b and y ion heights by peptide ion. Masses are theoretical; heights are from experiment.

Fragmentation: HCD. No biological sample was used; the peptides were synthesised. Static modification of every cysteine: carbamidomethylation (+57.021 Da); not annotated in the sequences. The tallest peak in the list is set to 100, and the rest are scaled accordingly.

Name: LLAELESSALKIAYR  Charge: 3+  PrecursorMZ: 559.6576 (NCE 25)
175.119=1 y1+
227.175=21 b2+
298.213=3 b3+
338.182=1 y2+
409.219=1 y3+
417.763=1 y7++
427.255=2 b4+
461.279=1 y8++
504.795=3 y9++
522.303=3 y4+
540.339=1 b5+
569.317=6 y10++
625.859=11 y11++
650.398=1 y5+
669.382=1 b6+
690.380=14 y12++
725.899=100 y13++
782.441=12 y14++
834.520=1 y7+
921.552=1 y8+
1008.584=1 y9+
1137.626=1 y10+

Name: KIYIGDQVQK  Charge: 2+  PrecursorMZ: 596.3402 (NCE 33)
147.113=17 y1+
242.186=16 b2+
275.171=23 y2+
374.240=12 y3+
405.250=13 b3+
409.724=2 b7++
502.298=18 y4+
518.334=10 b4+
575.355=2 b5+
617.325=7 y5+
674.347=62 y6+
690.382=12 b6+
787.431=37 y7+
818.441=18 b7+
917.509=14 b8+
950.494=100 y8+
1045.568=5 b9+
1063.578=25 y9+

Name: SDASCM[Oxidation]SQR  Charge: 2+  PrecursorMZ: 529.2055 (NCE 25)
175.119=21 y1+
203.066=76 b2+
274.103=49 b3+
303.178=12 y2+
349.141=20 y5++
361.135=14 b4+
390.210=27 y3+
392.657=35 y6++
428.176=100 y7++
485.689=13 y8++
537.245=36 y4+
668.201=4 b6+
697.276=74 y5+
784.308=98 y6+
855.345=61 y7+
970.372=3 y8+

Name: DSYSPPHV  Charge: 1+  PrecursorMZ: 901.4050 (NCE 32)
203.066=3 b2+
255.145=31 y2+
352.198=25 y3+
366.130=3 b3+
449.251=100 y4+
453.162=7 b4+
536.283=12 y5+
550.214=3 b5+
784.326=5 b7+
786.378=5 y7+